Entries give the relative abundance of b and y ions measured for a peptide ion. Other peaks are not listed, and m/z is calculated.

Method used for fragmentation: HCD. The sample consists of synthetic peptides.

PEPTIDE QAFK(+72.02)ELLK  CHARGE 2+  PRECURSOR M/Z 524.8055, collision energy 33
147.113	100	y1
200.103	15	b2
260.197	51	y2
347.171	22	b3
351.723	6	y5^2
373.281	31	y3
425.258	37	y6^2
502.324	68	y4
547.287	2	b4
676.330	2	b5
702.440	86	y5
849.508	81	y6
902.498	3	b7
920.545	21	y7

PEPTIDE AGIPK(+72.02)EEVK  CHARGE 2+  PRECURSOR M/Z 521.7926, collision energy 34
129.066	3	b2
147.113	10	y1
242.150	5	b3
246.181	13	y2
270.163	1	b5^2
339.203	1	b4
352.695	1	y5^2
375.224	2	y3
401.221	66	y6^2
457.763	1	y7^2
504.266	10	y4
539.319	1	b5
668.361	1	b6
704.383	12	y5
801.435	100	y6
896.472	1	b8
914.519	1	y7
971.541	1	y8

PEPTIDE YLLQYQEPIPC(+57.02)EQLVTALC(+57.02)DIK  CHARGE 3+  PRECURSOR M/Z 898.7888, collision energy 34
147.113	13	y1
260.197	23	y2
268.131	1	y4^2
277.155	32	b2
360.191	2	y6^2
375.224	14	y3
390.239	11	b3
518.297	17	b4
535.254	36	y4
648.339	36	y5
681.361	14	b5
719.376	37	y6
773.884	40	y13^2
809.419	10	b6
820.423	100	y7
830.426	2	y14^2
919.492	81	y8
938.462	30	b7
1007.503	2	y17^2
1032.576	37	y9
1035.515	9	b8
1148.599	27	b9
1160.634	19	y10
1289.677	18	y11
1449.708	12	y12
1534.725	2	b12
1546.760	27	y13
1662.783	3	b13

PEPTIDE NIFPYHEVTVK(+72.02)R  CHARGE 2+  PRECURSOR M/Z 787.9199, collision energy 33
175.119	47	y1
228.134	100	b2
375.203	23	b3
375.235	9	y2
470.764	23	y7^2
552.296	9	y8^2
575.351	20	y4
600.822	18	y9^2
674.356	8	y10^2
674.420	34	y5
803.462	46	y6
940.521	29	y7
1103.584	16	y8
1200.637	67	y9
1347.706	12	y10

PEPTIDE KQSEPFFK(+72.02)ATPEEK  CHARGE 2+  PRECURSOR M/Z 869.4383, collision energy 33
147.113	20	y1
257.161	15	b2
276.155	33	y2
344.193	12	b3
473.235	18	b4
502.251	100	y4
603.298	21	y5
674.336	19	y6
741.362	9	y12^2
874.452	12	y7
1021.520	8	y8
1265.641	24	y10

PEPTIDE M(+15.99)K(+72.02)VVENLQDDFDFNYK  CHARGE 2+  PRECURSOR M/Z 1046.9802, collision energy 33
147.113	9	y1
310.176	22	y2
348.159	100	b2
424.219	18	y3
447.227	89	b3
546.296	11	b4
571.287	26	y4
675.338	3	b5
686.314	15	y5
789.381	3	b6
833.383	19	y6
902.465	4	b7
948.410	17	y7
1030.524	33	b8
1063.437	17	y8
1191.495	12	y9
1304.579	11	y10
1418.622	16	y11
1547.665	15	y12
1646.733	19	y13
1745.802	8	y14

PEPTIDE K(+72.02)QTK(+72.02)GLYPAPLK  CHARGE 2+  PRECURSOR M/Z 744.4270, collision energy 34
147.113	22	y1
260.197	9	y2
329.182	52	b2
357.250	100	y3
428.287	11	y4
430.230	26	b3
482.261	1	b7^2
525.340	96	y5
529.816	2	y9^2
630.346	3	b4
687.367	4	b5
688.403	32	y6
800.451	6	b6
801.487	8	y7
858.508	55	y8
963.515	6	b7
1058.625	33	y9
1060.567	5	b8
1131.604	3	b9
1159.672	84	y10
1287.731	8	y11

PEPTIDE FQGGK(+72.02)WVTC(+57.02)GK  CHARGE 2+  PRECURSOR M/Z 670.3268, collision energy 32
147.113	96	y1
204.134	29	y2
276.134	100	b2
333.156	9	b3
364.165	9	y3
532.763	1	y9^2
564.281	2	y5
590.293	8	b5
597.274	2	b10^2
776.373	10	b6
1007.498	4	y8
1064.519	19	y9

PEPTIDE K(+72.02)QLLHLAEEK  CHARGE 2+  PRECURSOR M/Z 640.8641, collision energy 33
147.113	70	y1
276.155	37	y2
329.182	91	b2
346.708	6	b5^2
363.693	4	y6^2
403.250	5	b6^2
405.198	13	y3
438.769	5	b7^2
442.266	64	b3
476.235	43	y4
476.777	3	y8^2
503.290	7	b8^2
540.806	4	y9^2
555.350	50	b4
589.319	38	y5
692.409	28	b5
726.378	77	y6
805.493	24	b6
839.462	57	y7
876.530	24	b7
952.546	100	y8
1005.573	34	b8
1080.605	20	y9
1134.615	20	b9

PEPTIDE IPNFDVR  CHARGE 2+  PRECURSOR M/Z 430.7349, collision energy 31
175.119	23	y1
211.144	7	b2
268.645	1	y4^2
274.187	88	y2
325.187	2	b3
374.193	100	y6^2
389.214	8	y3
472.255	1	b4
536.283	23	y4
587.282	7	b5
650.326	62	y5
747.378	46	y6